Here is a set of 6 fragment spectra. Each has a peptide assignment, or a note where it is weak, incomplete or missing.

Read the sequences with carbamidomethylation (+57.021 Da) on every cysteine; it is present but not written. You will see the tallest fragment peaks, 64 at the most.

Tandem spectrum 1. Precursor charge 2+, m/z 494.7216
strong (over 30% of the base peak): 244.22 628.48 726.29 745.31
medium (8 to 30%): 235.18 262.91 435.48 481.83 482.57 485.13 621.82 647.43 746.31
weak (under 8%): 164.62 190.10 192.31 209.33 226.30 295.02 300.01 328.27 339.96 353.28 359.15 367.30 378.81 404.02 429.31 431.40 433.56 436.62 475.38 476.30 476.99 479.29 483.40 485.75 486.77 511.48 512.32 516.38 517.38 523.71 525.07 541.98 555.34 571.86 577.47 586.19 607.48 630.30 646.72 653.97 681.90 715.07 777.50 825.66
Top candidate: YVS[+79.9663]ISDPK, probability 0.55; YVSIS[+79.9663]DPK, probability 0.05
The doubt is over which residue is modified.
Peak assignments for the first candidate: b6 745.31, y2 244.22, y6 726.29, y6-H3PO4 628.48, b6-H3PO4 647.43, b6 iso1 746.31, a2 235.18, b5 630.30, y3 359.15

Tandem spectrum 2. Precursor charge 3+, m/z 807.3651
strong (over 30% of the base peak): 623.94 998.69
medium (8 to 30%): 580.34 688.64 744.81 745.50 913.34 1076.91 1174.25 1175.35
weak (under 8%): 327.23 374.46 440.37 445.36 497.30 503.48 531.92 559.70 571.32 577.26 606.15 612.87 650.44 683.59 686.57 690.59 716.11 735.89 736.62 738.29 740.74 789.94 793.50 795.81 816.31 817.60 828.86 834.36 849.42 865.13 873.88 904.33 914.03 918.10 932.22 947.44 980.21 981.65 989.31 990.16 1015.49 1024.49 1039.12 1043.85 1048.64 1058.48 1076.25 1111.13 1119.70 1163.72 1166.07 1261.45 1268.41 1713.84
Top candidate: GTS[+79.9663]VGLS[+79.9663]GLLESPGPM[+15.9949]ALDSSLR, probability 0.45; GT[+79.9663]SVGLS[+79.9663]GLLESPGPM[+15.9949]ALDSSLR, probability 0.45
The doubt is over which residue is modified.
Peak assignments for the first candidate: y12 2+ 623.94, y19 2+ 998.69, y11 2+ 580.34, y14 2+ 744.81, y13 2+ 688.64, b11 1174.25, y17 2+ or b18-H2O 2+ 913.34, b11 iso1 1175.35, y14-H2O 2+ 735.89, b9-H3PO4 834.36, b9 932.22, y5 577.26, b10-H3PO4 947.44, b12 1261.45, b4-H3PO4 327.23, b6-H3PO4 497.30, y10 2+ 531.92

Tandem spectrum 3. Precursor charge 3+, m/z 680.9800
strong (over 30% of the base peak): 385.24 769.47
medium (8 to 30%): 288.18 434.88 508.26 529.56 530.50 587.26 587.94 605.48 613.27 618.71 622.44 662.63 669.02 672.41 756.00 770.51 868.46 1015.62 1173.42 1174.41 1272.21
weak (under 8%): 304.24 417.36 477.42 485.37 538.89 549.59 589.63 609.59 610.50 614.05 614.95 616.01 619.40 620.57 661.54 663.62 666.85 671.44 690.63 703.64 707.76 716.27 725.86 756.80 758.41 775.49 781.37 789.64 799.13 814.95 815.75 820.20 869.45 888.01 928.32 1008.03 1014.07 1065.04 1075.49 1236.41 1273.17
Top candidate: S[+79.9663]ADGSDADGGLFVPAALEIR, probability 0.65; SADGS[+79.9663]DADGGLFVPAALEIR, probability 0.30
The doubt is over which residue is modified.
Peak assignments for the first candidate: y7 769.47, y7 2+ 385.24, y7 iso1 770.51, b12 1173.42, b12 2+ 587.26, b12 iso1 1174.41, b13-H3PO4 2+ 587.94, y4 530.50, y8 868.46, y9 2+ 508.26, y9 1015.62, y6 672.41, y8 2+ 434.88, y2 288.18, b12-H3PO4 1075.49, y8 iso1 869.45, y3 417.36, b9-H3PO4 758.41, b8 799.13

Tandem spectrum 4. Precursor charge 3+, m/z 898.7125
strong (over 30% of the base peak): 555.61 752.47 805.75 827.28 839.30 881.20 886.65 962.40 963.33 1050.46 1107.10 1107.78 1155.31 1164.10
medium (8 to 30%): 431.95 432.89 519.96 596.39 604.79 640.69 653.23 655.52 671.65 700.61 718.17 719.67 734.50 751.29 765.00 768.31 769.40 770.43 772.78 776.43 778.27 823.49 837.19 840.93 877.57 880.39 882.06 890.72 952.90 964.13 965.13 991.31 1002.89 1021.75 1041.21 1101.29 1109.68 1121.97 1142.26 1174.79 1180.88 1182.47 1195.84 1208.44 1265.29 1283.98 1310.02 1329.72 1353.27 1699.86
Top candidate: SNS[+79.9663]LNGDM[+15.9949]GNDTLAVNDQPHWNAK, probability 0.60; S[+79.9663]NSLNGDM[+15.9949]GNDTLAVNDQPHWNAK, probability 0.40
The doubt is over which residue is modified.
Peak assignments for the first candidate: y20 2+ 1107.10, y19 2+ 1050.46, y6 752.47, y9 2+ 555.61, y7 880.39, y10 2+ 604.79, y21 3+ 776.43, b7 768.31, y19-H2O 2+ 1041.21, y16 2+ 890.72, b16 1699.86, b21 2+ 1182.47, y9 1109.68, b7-NH3 751.29, y19 3+ 700.61, y5 655.52, y10 1208.44, b6 653.23, b5 596.39, y18 2+ 1021.75, y6-H2O 734.50

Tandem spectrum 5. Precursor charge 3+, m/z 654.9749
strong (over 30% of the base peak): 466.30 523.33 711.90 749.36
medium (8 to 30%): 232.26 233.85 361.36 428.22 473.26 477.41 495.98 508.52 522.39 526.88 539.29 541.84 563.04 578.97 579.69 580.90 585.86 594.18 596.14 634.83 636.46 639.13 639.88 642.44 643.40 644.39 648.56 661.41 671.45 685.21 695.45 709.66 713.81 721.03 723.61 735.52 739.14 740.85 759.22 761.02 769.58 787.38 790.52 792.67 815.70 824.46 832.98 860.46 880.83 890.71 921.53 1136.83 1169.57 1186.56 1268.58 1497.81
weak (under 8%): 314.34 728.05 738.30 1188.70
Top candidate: APLFTGGS[+79.9663]GDWVTAGPPPR, probability 0.85; APLFT[+79.9663]GGSGDWVTAGPPPR, probability 0.15
The doubt is over which residue is modified.
Precursor mass error: -0.4 ppm; Intensity explained: 45%
Peak assignments for the first candidate: b14-H2O 2+ 711.90, b15 2+ 749.36, y5 523.33, y4 466.30, b13-H3PO4 2+ 636.46, b14 2+ 721.03, b12 2+ 634.83, b12 1268.58, y7 695.45, y4 2+ 233.85, b15 1497.81, y13-H3PO4 2+ 639.88, b11 1169.57, b13 2+ 685.21

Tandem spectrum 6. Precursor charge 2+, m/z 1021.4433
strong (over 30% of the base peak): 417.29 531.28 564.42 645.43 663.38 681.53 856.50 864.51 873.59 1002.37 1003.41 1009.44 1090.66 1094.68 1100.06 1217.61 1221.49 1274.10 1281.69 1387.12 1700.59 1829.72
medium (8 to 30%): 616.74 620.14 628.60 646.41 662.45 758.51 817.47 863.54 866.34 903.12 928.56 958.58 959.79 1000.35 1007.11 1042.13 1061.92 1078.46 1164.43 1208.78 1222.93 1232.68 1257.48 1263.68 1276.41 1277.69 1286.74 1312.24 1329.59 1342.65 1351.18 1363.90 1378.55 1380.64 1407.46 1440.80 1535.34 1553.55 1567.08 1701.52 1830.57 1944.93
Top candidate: S[+79.9663]VEHEVPAELDVEAM[+15.9949]YK, probability 0.90
Precursor mass error: -1.5 ppm; Intensity explained: 11%
Peak assignments: b5-H3PO4 564.42, y11 1281.69, b6-H3PO4 663.38, b11 1286.74, y12 1380.64, y11-H2O 1263.68, b5 662.45

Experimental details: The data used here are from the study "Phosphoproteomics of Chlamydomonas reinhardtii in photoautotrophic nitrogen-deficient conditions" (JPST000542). The digestion used trypsin. Acquisition instrument: LTQ Orbitrap. Fragment tolerance: 0.5 m/z.